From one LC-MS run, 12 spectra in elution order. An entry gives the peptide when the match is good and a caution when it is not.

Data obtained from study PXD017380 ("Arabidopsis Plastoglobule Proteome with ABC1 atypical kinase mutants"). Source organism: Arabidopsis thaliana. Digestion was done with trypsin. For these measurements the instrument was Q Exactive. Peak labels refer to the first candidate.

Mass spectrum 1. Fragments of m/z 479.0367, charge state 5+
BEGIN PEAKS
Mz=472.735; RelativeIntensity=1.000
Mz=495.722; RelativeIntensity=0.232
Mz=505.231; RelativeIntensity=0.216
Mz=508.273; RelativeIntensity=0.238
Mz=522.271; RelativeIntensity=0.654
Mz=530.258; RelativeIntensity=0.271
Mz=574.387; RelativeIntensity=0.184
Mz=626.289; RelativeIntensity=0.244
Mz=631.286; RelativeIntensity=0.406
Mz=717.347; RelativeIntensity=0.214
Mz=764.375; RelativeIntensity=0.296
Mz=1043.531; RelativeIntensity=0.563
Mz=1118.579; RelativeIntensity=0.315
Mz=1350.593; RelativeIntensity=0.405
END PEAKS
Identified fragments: 764.38 = y7; 626.29 = y12^2+; 472.74 = b8^2+; 1043.53 = b9; 522.27 = b9^2+; 495.72 = y9-18^2+
Assignment: LEEAHHLNVPSGVEDSTEKDGK
How sure: 60%

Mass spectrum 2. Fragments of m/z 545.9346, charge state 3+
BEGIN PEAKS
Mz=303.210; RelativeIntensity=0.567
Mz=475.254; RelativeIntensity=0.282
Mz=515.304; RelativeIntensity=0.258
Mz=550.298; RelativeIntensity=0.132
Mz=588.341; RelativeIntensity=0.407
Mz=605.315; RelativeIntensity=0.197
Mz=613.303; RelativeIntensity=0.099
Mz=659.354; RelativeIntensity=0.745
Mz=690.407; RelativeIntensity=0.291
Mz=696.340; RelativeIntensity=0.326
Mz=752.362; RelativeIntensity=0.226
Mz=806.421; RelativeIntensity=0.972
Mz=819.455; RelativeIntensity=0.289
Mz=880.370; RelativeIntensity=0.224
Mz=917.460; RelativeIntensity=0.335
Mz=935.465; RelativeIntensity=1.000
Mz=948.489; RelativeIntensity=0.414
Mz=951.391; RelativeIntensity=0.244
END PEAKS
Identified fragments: 303.21 = y2; 515.30 = y4; 659.35 = y6; 806.42 = y7; 935.47 = y8; 696.34 = y12^2+; 917.46 = y8-18
Assignment: MLENNVEFGSPDKR
How sure: 90%

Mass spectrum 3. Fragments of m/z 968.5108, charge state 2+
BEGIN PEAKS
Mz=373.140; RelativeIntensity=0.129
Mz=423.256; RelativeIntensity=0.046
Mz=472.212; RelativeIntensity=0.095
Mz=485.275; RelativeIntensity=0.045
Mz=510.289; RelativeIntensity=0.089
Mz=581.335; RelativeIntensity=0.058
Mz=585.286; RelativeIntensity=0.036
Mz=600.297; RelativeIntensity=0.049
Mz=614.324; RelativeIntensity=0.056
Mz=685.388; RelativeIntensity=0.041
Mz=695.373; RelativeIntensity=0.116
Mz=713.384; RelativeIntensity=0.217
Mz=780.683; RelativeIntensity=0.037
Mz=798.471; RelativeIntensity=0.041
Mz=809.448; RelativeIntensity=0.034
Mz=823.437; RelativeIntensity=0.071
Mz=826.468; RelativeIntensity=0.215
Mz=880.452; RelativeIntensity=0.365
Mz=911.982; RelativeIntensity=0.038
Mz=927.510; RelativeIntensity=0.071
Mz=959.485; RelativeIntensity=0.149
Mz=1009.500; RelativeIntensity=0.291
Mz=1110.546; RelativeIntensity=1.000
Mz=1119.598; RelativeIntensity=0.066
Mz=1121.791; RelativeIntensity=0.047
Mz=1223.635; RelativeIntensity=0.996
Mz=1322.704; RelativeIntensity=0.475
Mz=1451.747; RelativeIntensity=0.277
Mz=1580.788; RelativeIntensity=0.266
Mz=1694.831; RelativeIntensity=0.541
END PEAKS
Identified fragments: 423.26 = y3; 510.29 = y4; 581.34 = y5; 695.37 = y6; 823.44 = y8; 880.45 = y9; 1009.50 = y10; 1110.55 = y11; 1223.64 = y12; 1322.70 = y13; 1451.75 = y14; 1580.79 = y15; 1694.83 = y16; 485.28 = b4; 614.32 = b5; 713.38 = b6; 826.47 = b7; 927.51 = b8; 809.45 = b7-17; 685.39 = a6; 798.47 = a7; 373.14 = int(NEE)
Assignment: LKNEEVITEGGANASLYK
How sure: 99%

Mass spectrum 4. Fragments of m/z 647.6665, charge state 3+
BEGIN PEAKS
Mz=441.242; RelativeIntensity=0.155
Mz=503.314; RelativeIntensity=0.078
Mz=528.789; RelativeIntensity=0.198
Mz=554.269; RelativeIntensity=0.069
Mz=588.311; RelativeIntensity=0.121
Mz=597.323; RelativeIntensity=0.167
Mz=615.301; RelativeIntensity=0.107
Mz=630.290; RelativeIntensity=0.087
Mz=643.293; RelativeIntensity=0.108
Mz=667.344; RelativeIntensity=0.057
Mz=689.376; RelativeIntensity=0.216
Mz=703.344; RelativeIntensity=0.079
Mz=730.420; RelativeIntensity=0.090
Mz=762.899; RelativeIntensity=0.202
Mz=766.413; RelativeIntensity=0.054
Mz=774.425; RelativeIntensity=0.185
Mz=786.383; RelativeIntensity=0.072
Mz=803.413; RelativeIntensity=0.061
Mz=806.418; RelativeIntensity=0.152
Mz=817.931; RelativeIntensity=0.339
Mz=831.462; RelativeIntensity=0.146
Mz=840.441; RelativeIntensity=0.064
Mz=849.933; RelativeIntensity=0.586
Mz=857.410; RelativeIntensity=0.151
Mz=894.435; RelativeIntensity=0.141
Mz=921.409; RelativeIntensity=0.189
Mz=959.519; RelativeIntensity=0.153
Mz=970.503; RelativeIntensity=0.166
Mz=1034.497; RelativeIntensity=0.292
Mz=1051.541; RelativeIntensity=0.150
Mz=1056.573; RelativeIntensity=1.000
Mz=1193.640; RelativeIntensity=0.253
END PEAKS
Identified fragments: 503.31 = y5; 959.52 = y10; 1056.57 = y11; 528.79 = y11^2+; 1193.64 = y12; 597.32 = y12^2+; 689.38 = y14^2+; 762.90 = y15^2+; 806.42 = y16^2+; 849.93 = y17^2+; 588.31 = y12-18^2+; 817.93 = y17-64^2+
Assignment: EISSM(ox)AIHPGGDNLIVGSK
How sure: 90%

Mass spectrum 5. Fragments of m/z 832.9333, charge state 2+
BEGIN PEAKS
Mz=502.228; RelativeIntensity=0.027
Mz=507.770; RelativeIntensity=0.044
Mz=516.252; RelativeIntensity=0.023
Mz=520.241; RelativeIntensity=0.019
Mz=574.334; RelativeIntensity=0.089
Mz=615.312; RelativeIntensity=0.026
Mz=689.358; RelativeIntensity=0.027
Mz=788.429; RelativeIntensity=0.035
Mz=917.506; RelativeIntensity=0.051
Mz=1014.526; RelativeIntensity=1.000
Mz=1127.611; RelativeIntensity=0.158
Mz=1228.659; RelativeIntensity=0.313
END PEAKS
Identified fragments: 574.33 = y5; 689.36 = y6; 788.43 = y7; 1014.53 = y9; 507.77 = y9^2+; 1127.61 = y10; 1228.66 = y11; 520.24 = b5-18
Assignment: YSSVTLPEVDGDVKR
How sure: 90%

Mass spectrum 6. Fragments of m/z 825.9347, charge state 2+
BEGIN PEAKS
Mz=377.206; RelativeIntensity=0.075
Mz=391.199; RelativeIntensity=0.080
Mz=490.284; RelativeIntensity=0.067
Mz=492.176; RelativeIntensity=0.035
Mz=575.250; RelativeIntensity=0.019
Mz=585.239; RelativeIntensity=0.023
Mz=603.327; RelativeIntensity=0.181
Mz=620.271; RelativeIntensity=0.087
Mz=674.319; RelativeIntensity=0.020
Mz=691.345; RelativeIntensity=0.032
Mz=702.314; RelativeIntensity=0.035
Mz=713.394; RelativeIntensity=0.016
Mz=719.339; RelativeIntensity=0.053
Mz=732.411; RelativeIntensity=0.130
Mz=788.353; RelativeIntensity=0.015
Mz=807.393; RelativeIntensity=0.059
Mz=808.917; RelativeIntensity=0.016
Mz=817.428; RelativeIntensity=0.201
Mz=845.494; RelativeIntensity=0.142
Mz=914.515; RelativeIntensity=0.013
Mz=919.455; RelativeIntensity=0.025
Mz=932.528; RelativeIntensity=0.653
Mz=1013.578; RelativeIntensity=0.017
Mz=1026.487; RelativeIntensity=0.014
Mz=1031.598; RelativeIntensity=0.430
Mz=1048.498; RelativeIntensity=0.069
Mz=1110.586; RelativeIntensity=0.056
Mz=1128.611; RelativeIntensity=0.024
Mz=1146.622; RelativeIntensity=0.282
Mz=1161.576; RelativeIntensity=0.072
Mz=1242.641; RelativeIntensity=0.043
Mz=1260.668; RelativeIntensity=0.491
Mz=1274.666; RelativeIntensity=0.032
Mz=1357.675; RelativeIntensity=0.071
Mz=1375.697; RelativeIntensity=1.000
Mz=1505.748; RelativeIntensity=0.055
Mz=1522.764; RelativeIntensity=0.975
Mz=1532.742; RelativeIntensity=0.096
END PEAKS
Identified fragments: 490.28 = y4; 732.41 = y6; 845.49 = y7; 932.53 = y8; 1031.60 = y9; 1146.62 = y10; 1260.67 = y11; 1375.70 = y12; 1522.76 = y13; 391.20 = b3; 620.27 = b5; 719.34 = b6; 919.46 = b8; 1048.50 = b9; 1161.58 = b10; 1274.67 = b11; 914.52 = y8-18; 1013.58 = y9-18; 1128.61 = y10-18; 1357.68 = y12-18; 1505.75 = y13-17; 702.31 = b6-17; 788.35 = b7-18; 691.35 = a6; 492.18 = int(FDND)
Assignment: KFDNDVSLEIIAMR
How sure: 99%

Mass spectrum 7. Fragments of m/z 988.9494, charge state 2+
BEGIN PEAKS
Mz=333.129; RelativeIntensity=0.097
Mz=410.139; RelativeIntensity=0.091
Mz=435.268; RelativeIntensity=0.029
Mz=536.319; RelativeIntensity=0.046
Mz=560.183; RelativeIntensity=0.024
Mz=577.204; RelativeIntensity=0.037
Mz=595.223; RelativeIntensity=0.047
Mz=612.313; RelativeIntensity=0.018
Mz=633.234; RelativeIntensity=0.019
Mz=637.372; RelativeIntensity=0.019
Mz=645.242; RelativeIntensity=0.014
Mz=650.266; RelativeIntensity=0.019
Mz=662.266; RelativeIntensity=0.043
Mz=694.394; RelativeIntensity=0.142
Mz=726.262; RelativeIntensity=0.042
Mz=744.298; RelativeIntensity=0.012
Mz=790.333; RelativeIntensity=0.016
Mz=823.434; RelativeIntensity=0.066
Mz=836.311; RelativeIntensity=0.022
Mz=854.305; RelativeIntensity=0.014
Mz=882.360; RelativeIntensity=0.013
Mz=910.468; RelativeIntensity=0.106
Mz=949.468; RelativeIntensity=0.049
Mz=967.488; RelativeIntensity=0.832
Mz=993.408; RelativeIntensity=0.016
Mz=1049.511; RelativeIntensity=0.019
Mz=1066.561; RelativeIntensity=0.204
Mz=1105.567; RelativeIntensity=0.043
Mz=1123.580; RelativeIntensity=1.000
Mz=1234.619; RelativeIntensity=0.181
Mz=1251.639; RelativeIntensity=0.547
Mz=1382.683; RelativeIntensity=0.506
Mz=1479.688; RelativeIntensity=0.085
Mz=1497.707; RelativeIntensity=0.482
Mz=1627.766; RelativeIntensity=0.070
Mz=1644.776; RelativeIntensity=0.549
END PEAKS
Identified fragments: 435.27 = y3; 536.32 = y4; 637.37 = y5; 694.39 = y6; 823.43 = y7; 910.47 = y8; 967.49 = y9; 1066.56 = y10; 1123.58 = y11; 1251.64 = y12; 1382.68 = y13; 1497.71 = y14; 1644.78 = y15; 333.13 = b3; 595.22 = b5; 726.26 = b6; 949.47 = y9-18; 1105.57 = y11-18; 1234.62 = y12-17; 1479.69 = y14-18; 1627.77 = y15-17; 577.20 = b5-18; 662.27 = b6-64; 836.31 = b7-18; 410.14 = int(M(ox)FD)
Assignment: GQM(ox)FDMQGVGSEGTTFLR
How sure: 99%

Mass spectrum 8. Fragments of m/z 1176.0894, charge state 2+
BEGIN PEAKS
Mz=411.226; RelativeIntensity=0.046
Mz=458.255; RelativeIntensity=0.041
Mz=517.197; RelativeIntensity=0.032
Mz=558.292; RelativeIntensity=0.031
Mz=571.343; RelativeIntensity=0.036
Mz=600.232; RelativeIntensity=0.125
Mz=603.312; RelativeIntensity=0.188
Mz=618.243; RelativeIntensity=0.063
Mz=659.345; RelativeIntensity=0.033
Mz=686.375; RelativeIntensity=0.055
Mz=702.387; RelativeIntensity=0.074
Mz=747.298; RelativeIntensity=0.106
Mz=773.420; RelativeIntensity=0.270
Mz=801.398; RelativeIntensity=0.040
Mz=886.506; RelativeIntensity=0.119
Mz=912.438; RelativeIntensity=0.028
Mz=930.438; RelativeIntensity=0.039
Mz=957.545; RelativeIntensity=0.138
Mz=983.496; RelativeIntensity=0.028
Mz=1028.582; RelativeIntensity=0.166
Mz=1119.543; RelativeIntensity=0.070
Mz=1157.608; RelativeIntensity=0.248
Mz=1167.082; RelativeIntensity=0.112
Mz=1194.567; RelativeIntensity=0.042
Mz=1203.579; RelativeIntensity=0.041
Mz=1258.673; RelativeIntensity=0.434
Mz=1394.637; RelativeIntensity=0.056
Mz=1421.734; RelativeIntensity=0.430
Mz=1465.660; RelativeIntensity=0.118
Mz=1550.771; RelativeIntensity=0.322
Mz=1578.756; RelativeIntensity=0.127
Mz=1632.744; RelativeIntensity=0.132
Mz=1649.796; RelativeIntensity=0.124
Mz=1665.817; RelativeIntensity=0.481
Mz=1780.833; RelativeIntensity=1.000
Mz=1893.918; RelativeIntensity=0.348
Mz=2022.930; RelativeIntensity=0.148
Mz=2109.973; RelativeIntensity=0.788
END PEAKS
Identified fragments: 603.31 = y5; 702.39 = y6; 773.42 = y7; 886.51 = y8; 957.55 = y9; 1028.58 = y10; 1157.61 = y11; 1258.67 = y12; 1421.73 = y13; 1550.77 = y14; 1665.82 = y15; 1780.83 = y16; 1893.92 = y17; 2022.93 = y18; 2109.97 = y19; 1119.54 = y20^2+; 458.26 = b4; 571.34 = b5; 686.38 = b6; 801.40 = b7; 930.44 = b8; 1194.57 = b10; 1394.64 = b12; 1465.66 = b13; 1578.76 = b14; 1649.80 = b15; 912.44 = b8-18; 1632.74 = b15-17; 1167.08 = p-18^2+
Assignment: LKSEIDDEYTEAAIAVGLEER
How sure: 99%

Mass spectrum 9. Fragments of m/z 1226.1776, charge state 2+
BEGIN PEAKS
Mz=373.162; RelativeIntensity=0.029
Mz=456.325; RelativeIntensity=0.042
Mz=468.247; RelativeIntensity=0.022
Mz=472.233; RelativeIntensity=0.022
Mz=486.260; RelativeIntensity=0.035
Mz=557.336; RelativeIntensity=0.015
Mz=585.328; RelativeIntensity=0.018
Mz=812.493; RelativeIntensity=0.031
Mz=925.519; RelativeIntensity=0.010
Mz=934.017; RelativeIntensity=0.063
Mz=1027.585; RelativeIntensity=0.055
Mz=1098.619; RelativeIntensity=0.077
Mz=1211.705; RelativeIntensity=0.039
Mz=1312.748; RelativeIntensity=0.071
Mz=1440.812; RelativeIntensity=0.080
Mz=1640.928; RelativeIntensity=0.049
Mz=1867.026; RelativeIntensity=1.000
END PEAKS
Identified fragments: 456.33 = y4; 812.49 = y8; 1027.59 = y10; 1098.62 = y11; 1211.71 = y12; 1312.75 = y13; 1440.81 = y14; 1640.93 = y16; 1867.03 = y18; 934.02 = y18^2+; 486.26 = b5; 585.33 = b6; 468.25 = b5-18; 557.34 = a6
Assignment: IVSEGVPESIQTLASQGGIEPLVK
How sure: 90%

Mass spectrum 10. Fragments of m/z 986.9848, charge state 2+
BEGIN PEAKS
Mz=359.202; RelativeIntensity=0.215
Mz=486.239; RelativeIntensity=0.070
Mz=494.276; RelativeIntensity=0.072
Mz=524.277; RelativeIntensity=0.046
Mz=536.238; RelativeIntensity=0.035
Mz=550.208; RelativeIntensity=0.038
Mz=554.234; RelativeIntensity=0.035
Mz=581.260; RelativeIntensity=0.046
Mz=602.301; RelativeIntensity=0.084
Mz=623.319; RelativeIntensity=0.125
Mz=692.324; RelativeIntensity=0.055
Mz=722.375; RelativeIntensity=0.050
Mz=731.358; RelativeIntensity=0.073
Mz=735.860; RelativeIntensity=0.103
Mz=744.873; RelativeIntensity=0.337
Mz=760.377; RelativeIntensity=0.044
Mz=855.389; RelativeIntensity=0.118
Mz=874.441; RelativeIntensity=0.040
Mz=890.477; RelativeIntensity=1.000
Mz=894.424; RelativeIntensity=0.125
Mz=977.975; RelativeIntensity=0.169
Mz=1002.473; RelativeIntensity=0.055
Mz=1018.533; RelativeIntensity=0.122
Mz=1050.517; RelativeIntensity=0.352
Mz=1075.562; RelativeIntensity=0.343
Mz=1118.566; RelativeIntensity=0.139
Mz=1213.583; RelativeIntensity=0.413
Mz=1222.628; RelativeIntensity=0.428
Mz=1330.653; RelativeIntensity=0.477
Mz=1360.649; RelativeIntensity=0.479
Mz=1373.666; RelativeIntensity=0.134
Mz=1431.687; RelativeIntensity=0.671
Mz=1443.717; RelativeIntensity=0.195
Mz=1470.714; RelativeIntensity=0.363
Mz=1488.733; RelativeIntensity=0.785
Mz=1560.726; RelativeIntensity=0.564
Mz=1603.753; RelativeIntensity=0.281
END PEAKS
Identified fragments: 731.36 = y6; 894.42 = y7; 1050.52 = y9; 1213.58 = y10; 1360.65 = y11; 1431.69 = y12; 1560.73 = y13; 524.28 = b5-18; 977.98 = p-18^2+; 536.24 = int(YEKD)
Assignment: EGLLEAFYGVYEKDPDK
How sure: 90%

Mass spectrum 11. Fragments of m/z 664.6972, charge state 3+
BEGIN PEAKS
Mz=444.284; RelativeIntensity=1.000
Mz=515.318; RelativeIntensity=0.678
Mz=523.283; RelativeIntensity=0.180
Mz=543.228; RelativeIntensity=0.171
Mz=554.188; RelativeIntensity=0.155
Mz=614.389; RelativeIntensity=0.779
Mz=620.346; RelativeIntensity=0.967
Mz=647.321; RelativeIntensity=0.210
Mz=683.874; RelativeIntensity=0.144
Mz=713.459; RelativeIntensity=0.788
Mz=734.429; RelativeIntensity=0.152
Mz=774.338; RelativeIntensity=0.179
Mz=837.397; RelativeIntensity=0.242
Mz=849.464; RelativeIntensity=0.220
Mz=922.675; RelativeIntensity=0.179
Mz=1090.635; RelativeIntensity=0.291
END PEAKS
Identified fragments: 444.28 = y4; 515.32 = y5; 614.39 = y6; 713.46 = y7
Assignment: FYNPISDIESLVVAPISK
How sure: 60%

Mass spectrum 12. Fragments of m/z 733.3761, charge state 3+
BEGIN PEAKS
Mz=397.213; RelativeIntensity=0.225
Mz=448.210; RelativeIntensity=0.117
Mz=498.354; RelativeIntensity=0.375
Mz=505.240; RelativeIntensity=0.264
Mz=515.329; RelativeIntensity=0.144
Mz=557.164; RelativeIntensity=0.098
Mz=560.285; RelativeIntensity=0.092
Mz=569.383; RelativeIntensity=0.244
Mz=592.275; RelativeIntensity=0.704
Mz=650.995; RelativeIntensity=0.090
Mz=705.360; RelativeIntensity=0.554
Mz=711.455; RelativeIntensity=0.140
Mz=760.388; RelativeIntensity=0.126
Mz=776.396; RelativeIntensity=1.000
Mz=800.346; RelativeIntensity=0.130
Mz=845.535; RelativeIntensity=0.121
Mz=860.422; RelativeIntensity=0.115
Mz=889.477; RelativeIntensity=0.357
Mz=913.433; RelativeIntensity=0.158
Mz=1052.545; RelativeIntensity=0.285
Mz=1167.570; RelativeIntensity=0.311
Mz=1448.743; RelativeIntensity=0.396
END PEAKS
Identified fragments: 505.24 = y5; 592.28 = y6; 705.36 = y7; 776.40 = y8; 889.48 = y9; 1052.55 = y10; 1167.57 = y11; 1448.74 = y14; 397.21 = int(PALD)
Assignment: DVLTSFSPALDYLALSTGDGR
How sure: 90%